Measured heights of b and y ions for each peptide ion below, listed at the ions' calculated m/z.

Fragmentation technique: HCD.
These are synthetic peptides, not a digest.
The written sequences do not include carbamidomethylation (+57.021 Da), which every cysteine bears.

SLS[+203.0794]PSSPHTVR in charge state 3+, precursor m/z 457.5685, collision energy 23
175.119	20	y1
201.123	999	b2
305.177	20	y5++
375.235	20	y3
392.209	80	y7++
440.735	959	y8++
585.791	519	y9++
609.347	130	y5
696.379	30	y6
783.411	80	y7
880.464	529	y8

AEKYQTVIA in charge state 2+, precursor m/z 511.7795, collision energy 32
201.087	160	b2
203.139	999	y2
310.656	20	b5++
329.182	90	b3
361.179	180	b6++
410.714	50	b7++
492.245	150	b4
721.352	659	b6
820.420	799	b7
822.472	60	y7
933.504	30	b8

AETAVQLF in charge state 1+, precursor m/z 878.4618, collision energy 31
166.086	434	y1
201.087	329	b2
302.135	723	b3
373.172	999	b4
407.229	250	y3
472.240	565	b5
600.299	210	b6
713.383	237	b7

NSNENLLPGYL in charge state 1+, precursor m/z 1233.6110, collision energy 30
202.082	180	b2
295.165	120	y2
445.168	200	b4
449.239	649	y4
559.211	250	b5
562.324	310	y5
672.295	999	b6
785.379	220	b7

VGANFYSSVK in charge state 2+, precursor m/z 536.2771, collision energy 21
147.113	150	y1
157.097	490	b2
228.134	310	b3
246.181	50	y2
333.213	120	y3
342.177	240	b4
420.245	290	y4
422.714	60	y7++
458.232	230	y8++
486.743	120	y9++
489.246	170	b5
583.309	949	y5
652.309	60	b6
730.377	480	y6
739.341	10	b7
826.373	10	b8
844.420	599	y7
915.457	519	y8
925.441	40	b9
972.479	999	y9

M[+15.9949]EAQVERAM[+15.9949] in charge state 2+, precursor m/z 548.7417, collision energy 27
166.053	899	y1
237.090	470	y2
277.085	809	b2
348.122	529	b3
393.191	220	y3
410.703	30	y7++
430.700	60	b7++
476.181	240	b4
522.234	649	y4
575.249	140	b5
621.302	769	y5
749.361	859	y6
820.398	999	y7
949.441	170	y8

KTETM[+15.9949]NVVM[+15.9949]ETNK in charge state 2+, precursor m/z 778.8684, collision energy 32
147.113	478	y1
230.150	174	b2
261.156	912	y2
359.193	304	b3
362.203	912	y3
460.240	174	b4
491.246	304	y4
638.281	782	y5
737.350	999	y6
820.387	738	b7
919.455	912	b8
950.461	521	y8
1198.544	174	y10
1327.587	174	y11

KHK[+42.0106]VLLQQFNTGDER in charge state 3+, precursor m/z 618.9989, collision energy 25
175.119	40	y1
266.161	70	b2
304.162	450	y2
324.713	80	b5++
381.255	260	b6++
419.688	120	y7++
445.285	639	b7++
476.210	310	y4
483.717	120	y8++
509.314	999	b8++
535.335	180	b4
547.747	140	y9++
577.258	470	y5
582.848	539	b9++
604.289	100	y10++
639.870	290	b10++
648.419	380	b5
690.393	180	b11++
691.301	939	y6
710.365	70	y12++
761.503	450	b6
776.418	200	b13++
838.369	949	y7
889.562	380	b7
966.428	539	y8
1017.620	180	b8
1094.486	160	y9
1164.689	30	b9

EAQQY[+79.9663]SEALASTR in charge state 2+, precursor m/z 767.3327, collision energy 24
175.119	60	y1
276.167	170	y2
329.146	140	b3
363.199	689	y3
434.236	999	y4
457.204	50	b4
547.320	440	y5
603.264	579	y10++
618.357	380	y6
667.293	859	y11++
700.234	90	b5
702.811	90	y12++
747.400	150	y7
834.432	719	y8
1077.461	639	y9
1100.430	160	b9
1171.467	60	b10
1205.520	340	y10

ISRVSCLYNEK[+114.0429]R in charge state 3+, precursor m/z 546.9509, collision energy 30
175.119	90	y1
201.123	20	b2
273.653	20	y3++
330.675	50	y4++
352.181	140	b6++
357.224	20	b3
408.723	50	b7++
412.206	90	y5++
417.257	210	y2
456.293	20	b4
468.749	10	y6++
490.255	30	b8++
543.325	70	b5
546.299	320	y3
611.798	30	b10++
660.342	999	y4
703.356	659	b6
719.865	40	y10++
763.381	390	y11++
816.440	639	b7
823.406	569	y5
936.490	50	y6
979.503	110	b8
1093.546	20	b9

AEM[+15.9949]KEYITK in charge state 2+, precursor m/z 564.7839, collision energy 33
147.113	599	y1
201.087	559	b2
248.160	929	y2
348.122	160	b3
361.245	110	y3
464.744	999	y7++
476.217	90	b4
524.308	250	y4
605.260	110	b5
653.350	509	y5
768.323	330	b6
781.445	529	y6
881.407	140	b7
928.481	360	y7

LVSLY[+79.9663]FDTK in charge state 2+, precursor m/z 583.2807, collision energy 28
147.113	10	y1
213.160	200	b2
248.160	90	y2
300.192	30	b3
363.187	20	y3
433.688	10	y6++
477.204	60	y7++
510.256	50	y4
526.739	20	y8++
753.286	140	y5
866.370	80	y6
953.402	999	y7
1052.470	60	y8

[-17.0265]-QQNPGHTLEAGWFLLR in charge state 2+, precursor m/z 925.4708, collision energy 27
175.119	180	y1
240.098	40	b2
288.203	70	y2
354.141	180	b3
401.287	80	y3
451.194	40	b4
508.215	40	b5
548.355	90	y4
645.274	370	b6
651.797	20	b12++
671.867	230	y11++
700.378	20	y12++
725.331	10	b13++
734.435	50	y5
746.322	220	b7
748.904	999	y13++
791.456	190	y6
805.926	150	y14++
859.406	100	b8
862.493	260	y7
988.448	140	b9
991.536	250	y8
1059.485	80	b10
1104.620	260	y9
1116.507	30	b11
1205.668	410	y10
1302.586	40	b12
1342.727	90	y11
1399.748	50	y12
1449.655	30	b13
1496.801	40	y13
1675.823	30	b15